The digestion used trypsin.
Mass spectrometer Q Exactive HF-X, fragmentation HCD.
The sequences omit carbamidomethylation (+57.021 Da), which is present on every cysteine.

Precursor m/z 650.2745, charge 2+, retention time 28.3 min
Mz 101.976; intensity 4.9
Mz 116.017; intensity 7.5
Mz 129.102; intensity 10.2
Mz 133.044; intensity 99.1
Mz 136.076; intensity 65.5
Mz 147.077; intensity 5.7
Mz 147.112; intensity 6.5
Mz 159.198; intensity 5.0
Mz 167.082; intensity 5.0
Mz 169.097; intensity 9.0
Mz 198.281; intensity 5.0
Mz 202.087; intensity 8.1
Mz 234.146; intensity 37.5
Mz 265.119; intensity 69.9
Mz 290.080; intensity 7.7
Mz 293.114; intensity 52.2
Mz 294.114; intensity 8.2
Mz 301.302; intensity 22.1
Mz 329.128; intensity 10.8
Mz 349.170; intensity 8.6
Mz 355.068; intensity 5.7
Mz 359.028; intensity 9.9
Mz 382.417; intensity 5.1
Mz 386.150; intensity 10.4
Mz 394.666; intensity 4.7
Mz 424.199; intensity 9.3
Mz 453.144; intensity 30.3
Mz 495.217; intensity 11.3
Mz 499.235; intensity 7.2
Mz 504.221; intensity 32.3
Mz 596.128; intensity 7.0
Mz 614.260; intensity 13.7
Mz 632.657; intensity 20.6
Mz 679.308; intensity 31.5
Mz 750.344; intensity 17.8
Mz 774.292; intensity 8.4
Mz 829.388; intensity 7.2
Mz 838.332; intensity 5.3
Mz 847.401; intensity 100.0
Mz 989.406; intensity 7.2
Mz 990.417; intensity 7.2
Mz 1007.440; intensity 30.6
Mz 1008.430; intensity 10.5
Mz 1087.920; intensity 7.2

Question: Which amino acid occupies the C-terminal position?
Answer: Lysine (K)

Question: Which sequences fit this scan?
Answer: YECPAGCLDSK [99%]

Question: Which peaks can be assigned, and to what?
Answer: 847.40 [y8+]; 133.04 [Imm-C(cam)]; 265.12 [a2+]; 136.08 [Imm-Y]; 293.11 [b2+]; 234.15 [y2+]; 504.22 [y9++]; 679.31 [y6+]; 1007.44 [y9+]; 453.14 [b3+]; 750.34 [y7+]; 614.26 [internal PAGCLD]; 495.22 [y9-H2O++]; 329.13 [internal CPA]; 386.15 [internal CPAG]; 129.10 [y1-H2O+]; 424.20 [y8++]; 169.10 [internal PA]; 349.17 [y3+]; 290.08 [internal EC]; 499.24 [internal PAGCL]; 990.42 [y9-NH3+]; 989.41 [y9-H2O+]; 829.39 [y8-H2O+]; 147.11 [y1+]

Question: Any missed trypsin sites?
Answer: Missed cleavages: none.

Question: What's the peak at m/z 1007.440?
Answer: m/z: 1007.440 | Ion: y9+ | Description: the last 9 residues (CPAGCLDSK), charge 1+